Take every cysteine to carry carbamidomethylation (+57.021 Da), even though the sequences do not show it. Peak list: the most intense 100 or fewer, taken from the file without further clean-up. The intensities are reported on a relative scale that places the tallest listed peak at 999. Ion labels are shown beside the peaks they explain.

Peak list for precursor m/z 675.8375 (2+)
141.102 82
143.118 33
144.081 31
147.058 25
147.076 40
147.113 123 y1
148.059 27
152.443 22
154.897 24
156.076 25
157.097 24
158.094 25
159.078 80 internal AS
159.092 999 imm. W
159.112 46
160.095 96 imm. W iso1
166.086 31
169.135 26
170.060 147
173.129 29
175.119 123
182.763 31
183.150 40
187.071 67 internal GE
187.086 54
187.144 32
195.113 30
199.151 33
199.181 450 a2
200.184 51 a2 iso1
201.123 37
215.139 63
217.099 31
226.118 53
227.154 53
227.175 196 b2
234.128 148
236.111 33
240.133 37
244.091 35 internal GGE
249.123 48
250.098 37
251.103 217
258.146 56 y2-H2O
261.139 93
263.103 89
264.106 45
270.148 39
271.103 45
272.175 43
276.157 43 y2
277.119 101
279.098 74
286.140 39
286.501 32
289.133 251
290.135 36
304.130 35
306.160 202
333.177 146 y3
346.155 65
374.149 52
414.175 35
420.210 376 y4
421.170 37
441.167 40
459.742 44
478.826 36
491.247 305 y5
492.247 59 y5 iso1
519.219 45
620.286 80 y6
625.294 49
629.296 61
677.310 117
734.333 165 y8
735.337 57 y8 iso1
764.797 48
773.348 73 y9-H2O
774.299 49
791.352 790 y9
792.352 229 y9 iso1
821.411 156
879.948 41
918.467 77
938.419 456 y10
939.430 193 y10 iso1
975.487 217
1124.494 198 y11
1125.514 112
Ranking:
- IIWFGGGEASGEK [very high]
Mods: none
Chemical formula: C62H91N15O19
Share of listed intensity explained: 56%
Protein match: COP9 signalosome complex subunit 4 (MMYC01_206297, A0A175VXP5)
Position in protein: 364-376
Organism: Madurella mycetomatis
Residues the ladder does not order: none

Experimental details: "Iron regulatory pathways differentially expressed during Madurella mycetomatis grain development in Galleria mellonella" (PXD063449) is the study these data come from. The sample comes from Madurella mycetomatis. Madurella mycetomatis grain formation was studied in a Galleria mellonella larval infection model by transcriptomics. Conditions of this sample: strain: MM55; material: mycelia; treatment: iron limitation; time: 7 days; medium: iron-deplete yeast nitrogen base with glucose and glutamine, pH 6.5; extract: SDS lysate, FASP tryptic digest. Digestion was done with trypsin. The instrument in this experiment was Q Exactive; ions were fragmented by HCD.